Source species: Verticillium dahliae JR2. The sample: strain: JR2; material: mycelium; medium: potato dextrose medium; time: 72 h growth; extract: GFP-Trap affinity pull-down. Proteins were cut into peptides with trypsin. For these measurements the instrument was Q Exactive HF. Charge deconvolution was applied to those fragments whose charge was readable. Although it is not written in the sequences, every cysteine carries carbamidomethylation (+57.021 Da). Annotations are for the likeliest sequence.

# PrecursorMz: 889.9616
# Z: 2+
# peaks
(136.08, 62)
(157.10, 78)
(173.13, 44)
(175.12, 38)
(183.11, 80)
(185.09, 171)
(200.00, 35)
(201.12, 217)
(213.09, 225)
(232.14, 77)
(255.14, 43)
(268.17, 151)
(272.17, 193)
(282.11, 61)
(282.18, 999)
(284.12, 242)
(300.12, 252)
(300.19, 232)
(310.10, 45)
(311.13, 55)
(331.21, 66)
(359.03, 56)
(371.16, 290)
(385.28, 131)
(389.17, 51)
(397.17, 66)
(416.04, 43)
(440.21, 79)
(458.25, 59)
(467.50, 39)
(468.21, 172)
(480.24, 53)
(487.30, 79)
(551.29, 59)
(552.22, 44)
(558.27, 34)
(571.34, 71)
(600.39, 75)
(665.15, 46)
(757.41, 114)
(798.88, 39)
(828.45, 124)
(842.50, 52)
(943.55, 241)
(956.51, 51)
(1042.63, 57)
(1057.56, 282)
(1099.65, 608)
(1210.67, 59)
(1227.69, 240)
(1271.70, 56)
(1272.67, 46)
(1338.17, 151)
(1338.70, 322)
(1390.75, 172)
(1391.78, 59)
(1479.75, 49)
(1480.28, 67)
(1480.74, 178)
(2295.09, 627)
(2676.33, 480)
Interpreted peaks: y1 +R (175.12); y2 +G (232.14); y3 +V (331.21); y5 +GV (487.30); y6 +L (600.39); y8 +EL (842.50); y9 +T (943.55); y10 +V (1042.63); y11 +G (1099.65); y12 +Q (1227.69); y13 +Y (1390.75); b4 (389.17); b5 +Y (552.22); y12-17 (1210.67); b3-18 (300.12); b4-18 (371.16); imm(Y) (136.08)
Top candidate: DTTAYQGVTELLGVVGR
Estimated confidence: good
PTMs: none
Precursor error: -7.0 ppm
Intensity explained: 28%
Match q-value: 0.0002
Species: Verticillium dahliae